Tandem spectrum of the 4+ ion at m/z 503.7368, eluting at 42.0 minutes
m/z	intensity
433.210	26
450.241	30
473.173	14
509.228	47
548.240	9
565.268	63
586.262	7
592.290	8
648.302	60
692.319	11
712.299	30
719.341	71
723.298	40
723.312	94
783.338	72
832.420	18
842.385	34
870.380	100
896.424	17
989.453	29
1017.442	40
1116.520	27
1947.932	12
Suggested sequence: HLHGYDFFVIAM[+15.9949]DQFR
Assignment confidence: firm, 99%
Not ruled out: n/a
Modified residues: oxidation on M12
Calculated mass: 2010.9411 Da
Share of listed intensity explained: 91%
Bond coverage: 8 of 15
Neutral mass: 2010.918 Da
Cleavage: one end was not made by the enzyme
Identified fragments:
  870.38 b7
  723.31 b6
  783.34 y6
  719.34 y6-64
  565.27 y4
  648.30 y5-64
  509.23 b8^2
  1017.44 b8
  842.39 a7
  712.30 y5
  450.24 y3
  989.45 a8
  1116.52 b9
  433.21 y3-17
  832.42 y7-64
  896.42 y7
  473.17 int(HGYD)
  548.24 y4-17

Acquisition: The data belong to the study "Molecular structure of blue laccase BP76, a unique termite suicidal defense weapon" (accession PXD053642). This one is from Neocapritermes taracua. The study determines the structure of the native blue laccase BP76 that termite workers store externally for suicidal colony defence. A single LC-MS/MS run of digested purified protein was used to characterise the modification product of a K189–C292 crosslink and to confirm suspected sequence mutations. Sample details: material: purified blue laccase BP76 protein; extract: LysC and trypsin digest. The protease here was trypsin. For these measurements the instrument was timsTOF SCP.